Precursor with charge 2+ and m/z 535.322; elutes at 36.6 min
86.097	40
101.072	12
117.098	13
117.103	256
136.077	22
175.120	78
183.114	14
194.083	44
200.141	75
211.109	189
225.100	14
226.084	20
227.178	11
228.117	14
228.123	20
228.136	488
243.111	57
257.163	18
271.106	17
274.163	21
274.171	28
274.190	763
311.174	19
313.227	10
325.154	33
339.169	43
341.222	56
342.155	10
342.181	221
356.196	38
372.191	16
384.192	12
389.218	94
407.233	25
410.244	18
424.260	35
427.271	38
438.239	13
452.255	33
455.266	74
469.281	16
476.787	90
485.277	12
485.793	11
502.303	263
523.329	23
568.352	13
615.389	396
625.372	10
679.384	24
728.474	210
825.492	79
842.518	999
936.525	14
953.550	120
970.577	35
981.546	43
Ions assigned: y(1) +R (175.120), y(2) +V (274.190), y(3) +D (389.218), y(4) +I (502.303), y(5) +I (615.389), y(6) +L (728.474), y(7) +N (842.518), y(8) +Q (970.577), y(8)++ (485.793), b(2) +VQ (228.136), b(3) +N (342.181), b(4) +L (455.266), b(5) +I (568.352), y(2)-NH3 (257.163), y(3)-NH3 (372.191), y(4)-NH3 (485.277), y(7)-NH3 (825.492), y(8)-NH3 (953.550), y(8)-H2O++ (476.787), b(2)-NH3 (211.109), b(3)-NH3 (325.154), b(4)-NH3 (438.239), a(2) (200.141), a(4) (427.271), internal-LI (227.178), internal-QN (243.111), internal-NLI (341.222), internal-QNL (356.196), internal-QNLI (469.281), immonium L/I (86.097), immonium Q (101.072)
Suggested sequence: VQNLIIDVR (confidence 99%)
Elemental formula: C47H84N14O14; Calculated mass: 1068.6291 Da; Share of listed intensity explained: 85%; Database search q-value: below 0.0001; Observed mass: 1068.629 Da

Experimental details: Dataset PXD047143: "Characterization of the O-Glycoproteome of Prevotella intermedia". The sample originates from Prevotella intermedia ATCC 25611 = DSM 20706. Prevotella intermedia was fractionated into membrane, soluble, detergent-extracted inner membrane and outer membrane vesicle samples to characterise its O-glycoproteome. Some membrane and vesicle samples were partially deglycosylated with trifluoromethanesulfonic acid. Proteins were separated by SDS-PAGE into 12 gel segments, digested and analysed by LC-MS/MS. Sample conditions: strain: ATCC 25611. Proteolysis: trypsin. Data were collected on Orbitrap Fusion Lumos.